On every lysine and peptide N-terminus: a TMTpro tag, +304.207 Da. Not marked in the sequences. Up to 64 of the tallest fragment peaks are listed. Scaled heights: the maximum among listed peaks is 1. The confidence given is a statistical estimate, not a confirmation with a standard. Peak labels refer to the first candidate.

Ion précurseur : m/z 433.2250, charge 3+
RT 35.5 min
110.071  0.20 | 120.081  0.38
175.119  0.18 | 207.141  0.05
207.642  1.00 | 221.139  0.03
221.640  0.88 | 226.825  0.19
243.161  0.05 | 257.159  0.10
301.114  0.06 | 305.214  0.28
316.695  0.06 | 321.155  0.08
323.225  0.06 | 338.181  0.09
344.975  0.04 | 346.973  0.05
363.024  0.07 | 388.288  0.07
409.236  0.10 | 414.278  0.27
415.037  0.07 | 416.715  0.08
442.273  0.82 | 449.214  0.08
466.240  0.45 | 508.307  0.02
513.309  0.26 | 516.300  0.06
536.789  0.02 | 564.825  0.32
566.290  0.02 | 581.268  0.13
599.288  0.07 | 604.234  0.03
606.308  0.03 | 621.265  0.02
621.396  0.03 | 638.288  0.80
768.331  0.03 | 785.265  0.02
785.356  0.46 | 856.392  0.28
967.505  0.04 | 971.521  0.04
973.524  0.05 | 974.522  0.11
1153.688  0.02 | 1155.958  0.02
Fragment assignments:
175.119,y1 +R
338.181,y2 +Y
466.240,y3 +Q
581.268,y4 +D
638.288,y5 +G
785.356,y6 +F
856.392,y7 +A
442.273,b1 +H
221.640,b1^2+
513.309,b2 +A
257.159,b2^2+
416.715,b5^2+ +FGD
321.155,y2-NH3
449.214,y3-NH3
621.265,y5-NH3
768.331,y6-NH3
414.278,a1
301.114,int. GDQ
110.071,immonium H
120.081,immonium F
305.214,cleaved tag
Match: HAFGDQYR
ID confidence: 99%
Mods: only the fixed ones | Chemical formula: C52[13C]7H85N15[15N]2O16 | Calculated monoisotopic mass: 1296.6536 Da | Precursor error: -0.3 ppm | Intensity explained: 68% | Species: Bdellovibrio bacteriovorus

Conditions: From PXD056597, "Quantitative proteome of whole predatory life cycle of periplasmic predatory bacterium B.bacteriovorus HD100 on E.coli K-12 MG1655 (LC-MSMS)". Sample source (organism): Bdellovibrio bacteriovorus HD100. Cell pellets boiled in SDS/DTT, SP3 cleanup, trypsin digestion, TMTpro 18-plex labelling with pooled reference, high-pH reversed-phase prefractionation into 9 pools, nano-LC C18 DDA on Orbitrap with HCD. Sample details: strain: HD100 and K-12 MG1655; material: cell pellet; genotype: wild type; medium: Ca/HEPES buffer. Protease for the digest: trypsin. Recorded on Orbitrap Fusion Lumos.